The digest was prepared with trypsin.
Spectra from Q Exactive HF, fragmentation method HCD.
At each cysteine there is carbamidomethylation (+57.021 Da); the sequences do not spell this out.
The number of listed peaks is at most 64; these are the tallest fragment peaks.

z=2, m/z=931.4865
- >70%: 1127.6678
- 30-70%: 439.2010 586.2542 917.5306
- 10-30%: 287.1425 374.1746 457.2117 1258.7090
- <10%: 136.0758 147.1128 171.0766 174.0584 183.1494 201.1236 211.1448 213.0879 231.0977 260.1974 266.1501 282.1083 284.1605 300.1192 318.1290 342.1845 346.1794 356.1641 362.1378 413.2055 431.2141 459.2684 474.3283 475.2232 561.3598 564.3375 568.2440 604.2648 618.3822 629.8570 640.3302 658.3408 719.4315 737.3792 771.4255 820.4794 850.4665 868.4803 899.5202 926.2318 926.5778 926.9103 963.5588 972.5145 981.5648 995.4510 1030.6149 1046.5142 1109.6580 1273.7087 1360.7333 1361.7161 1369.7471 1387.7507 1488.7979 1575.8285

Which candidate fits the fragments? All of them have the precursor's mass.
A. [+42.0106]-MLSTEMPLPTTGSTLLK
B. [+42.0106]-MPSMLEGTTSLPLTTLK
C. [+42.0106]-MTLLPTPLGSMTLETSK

Select A ([+42.0106]-MLSTEMPLPTTGSTLLK). Matches (b and y ions) = 22 for A, 3 for B and 3 for C.

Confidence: 0.99
Fragment assignments: y1 147.1128 | y2 260.1974 | y4 474.3283 | y5 561.3598 | y6 618.3822 | y7 719.4315 | y8 820.4794 | y9 917.5306 | y9^2+ 459.2684 | y10 1030.6149 | y11 1127.6678 | y11^2+ 564.3375 | y12 1258.7090 | y12^2+ 629.8570 | y13 1387.7507 | y14 1488.7979 | y15 1575.8285 | b1 174.0584 | b2 287.1425 | b3 374.1746 | b4 475.2232 | b5 604.2648 | y9-H2O 899.5202 | y11-H2O 1109.6580 | y13-H2O 1369.7471 | b3-H2O 356.1641 | b4-H2O 457.2117 | b5-H2O 586.2542 | a3 346.1794 | internal PL-CO 183.1494 | internal LS 201.1236 | internal PL 211.1448 | internal TE-H2O 213.0879 | internal TE 231.0977 | internal STE-H2O 300.1192 | internal STE 318.1290 | internal MPL 342.1845 | internal TEM 362.1378 | internal LSTE 431.2141